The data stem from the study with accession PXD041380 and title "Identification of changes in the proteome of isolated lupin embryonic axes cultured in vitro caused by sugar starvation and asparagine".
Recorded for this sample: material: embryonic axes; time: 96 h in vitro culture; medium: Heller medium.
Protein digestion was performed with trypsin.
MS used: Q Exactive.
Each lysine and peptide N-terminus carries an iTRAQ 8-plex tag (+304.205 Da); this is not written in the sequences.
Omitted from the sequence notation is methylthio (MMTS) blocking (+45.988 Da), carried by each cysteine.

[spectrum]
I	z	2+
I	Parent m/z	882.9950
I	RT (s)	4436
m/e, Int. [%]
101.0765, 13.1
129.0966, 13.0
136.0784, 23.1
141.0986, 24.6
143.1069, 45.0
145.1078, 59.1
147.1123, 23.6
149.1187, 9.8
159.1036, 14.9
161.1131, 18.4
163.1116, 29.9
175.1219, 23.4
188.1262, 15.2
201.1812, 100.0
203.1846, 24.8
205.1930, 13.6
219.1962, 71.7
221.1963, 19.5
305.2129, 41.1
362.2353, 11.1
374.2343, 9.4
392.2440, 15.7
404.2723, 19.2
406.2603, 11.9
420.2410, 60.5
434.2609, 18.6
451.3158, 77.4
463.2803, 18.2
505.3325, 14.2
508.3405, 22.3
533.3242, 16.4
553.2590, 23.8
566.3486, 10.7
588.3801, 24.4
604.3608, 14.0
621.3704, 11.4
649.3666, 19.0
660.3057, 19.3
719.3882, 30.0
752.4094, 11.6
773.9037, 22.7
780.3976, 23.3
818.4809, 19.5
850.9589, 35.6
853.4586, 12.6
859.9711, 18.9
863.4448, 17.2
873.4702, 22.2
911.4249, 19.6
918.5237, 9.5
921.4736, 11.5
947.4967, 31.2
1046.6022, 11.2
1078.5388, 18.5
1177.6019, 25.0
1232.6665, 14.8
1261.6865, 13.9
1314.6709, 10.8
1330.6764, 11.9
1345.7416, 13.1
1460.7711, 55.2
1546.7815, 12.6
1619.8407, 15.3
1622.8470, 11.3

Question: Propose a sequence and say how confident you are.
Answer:
- DIADLDMVHK [0.99]

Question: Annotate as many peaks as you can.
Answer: {"451.3158": "y(1)", "588.3801": "y(2)", "818.4809": "y(4)", "1046.6022": "y(6)", "1232.6665": "y(8)", "1345.7416": "y(9)", "420.2410": "b(1)", "533.3242": "b(2)", "604.3608": "b(3)", "719.3882": "b(4)", "947.4967": "b(6)", "1078.5388": "b(7)", "1177.6019": "b(8)", "1314.6709": "b(9)", "392.2440": "a(1)", "505.3325": "a(2)", "305.2129": "intact tag"}

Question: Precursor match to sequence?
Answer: That is an error of +3.0 ppm, since the calculated m/z is 882.9923.

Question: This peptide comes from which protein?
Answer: phosphomevalonate kinase (Lalb_Chr11g0066741, A0A6A4PRH8, Lupinus albus), residues 217 to 226.

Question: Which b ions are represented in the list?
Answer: b1, b2, b3, b4, b6, b7, b8 and b9.

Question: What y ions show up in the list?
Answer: y1, y2, y4, y6, y8 and y9.